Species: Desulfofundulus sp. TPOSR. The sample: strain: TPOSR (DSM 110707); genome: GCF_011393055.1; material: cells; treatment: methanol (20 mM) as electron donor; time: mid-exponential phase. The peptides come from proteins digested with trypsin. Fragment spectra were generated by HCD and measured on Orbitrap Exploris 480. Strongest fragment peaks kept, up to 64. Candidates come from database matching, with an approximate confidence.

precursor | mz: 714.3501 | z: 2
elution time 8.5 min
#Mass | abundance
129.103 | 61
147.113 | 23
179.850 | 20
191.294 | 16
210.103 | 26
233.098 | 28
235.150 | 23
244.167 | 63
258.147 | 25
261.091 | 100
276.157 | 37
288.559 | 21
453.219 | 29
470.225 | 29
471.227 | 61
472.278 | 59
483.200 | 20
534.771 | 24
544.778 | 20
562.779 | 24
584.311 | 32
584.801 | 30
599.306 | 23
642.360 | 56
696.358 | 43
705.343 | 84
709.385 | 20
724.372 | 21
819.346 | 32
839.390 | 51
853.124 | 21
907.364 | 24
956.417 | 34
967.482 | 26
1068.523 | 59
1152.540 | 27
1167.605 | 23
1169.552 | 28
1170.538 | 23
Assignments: 147.113 (y1 +K), 276.157 (y2 +E), 472.278 (y4 +PV), 724.372 (y6 +N(deam)H), 839.390 (y7 +D), 967.482 (y8 +K), 534.771 (y9++ +T), 1167.605 (y10 +V), 584.311 (y10++), 261.091 (b2 +ME), 956.417 (b8), 1152.540 (b10 +PV), 129.103 (y1-H2O), 258.147 (y2-H2O), 233.098 (a2), 705.343 (p-H2O++)
First choice: MEVTKDN(deam)HPVEK
Confidence: 98%
Close rivals: n/a
Elemental formula: C60H98N16O22S
Error: +6.6 ppm
Explained intensity: 48%
Bonds covered: 8 of 11
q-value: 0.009
From protein: NADH-quinone oxidoreductase subunit B (nuoB, A0A1M6KVK7)
Location: 1-12